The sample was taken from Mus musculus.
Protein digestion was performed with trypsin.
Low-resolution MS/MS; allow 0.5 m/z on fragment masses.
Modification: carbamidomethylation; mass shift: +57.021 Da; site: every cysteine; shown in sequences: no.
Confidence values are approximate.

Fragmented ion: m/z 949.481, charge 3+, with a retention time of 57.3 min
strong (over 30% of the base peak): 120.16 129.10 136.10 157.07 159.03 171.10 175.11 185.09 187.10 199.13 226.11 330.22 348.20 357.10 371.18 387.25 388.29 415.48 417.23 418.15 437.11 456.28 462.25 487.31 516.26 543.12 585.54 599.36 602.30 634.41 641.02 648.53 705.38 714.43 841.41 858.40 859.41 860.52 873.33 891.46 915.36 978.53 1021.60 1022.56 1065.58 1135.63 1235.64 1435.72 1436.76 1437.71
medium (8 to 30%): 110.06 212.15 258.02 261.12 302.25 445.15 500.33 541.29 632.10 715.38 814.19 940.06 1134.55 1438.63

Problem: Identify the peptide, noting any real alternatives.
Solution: VVECKPQPCVVSVEGLSSSTTDVQLK
Assignment confidence: 0.99

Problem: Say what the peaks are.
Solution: 129.10 [y1-H2O], 171.10 [a2], 199.13 [b2], 357.10 [b6++], 388.29 [y3], 487.31 [y4], 602.30 [y5], 841.41 [b7], 891.46 [y8], 978.53 [y9], 1065.58 [y10], 1235.64 [y12]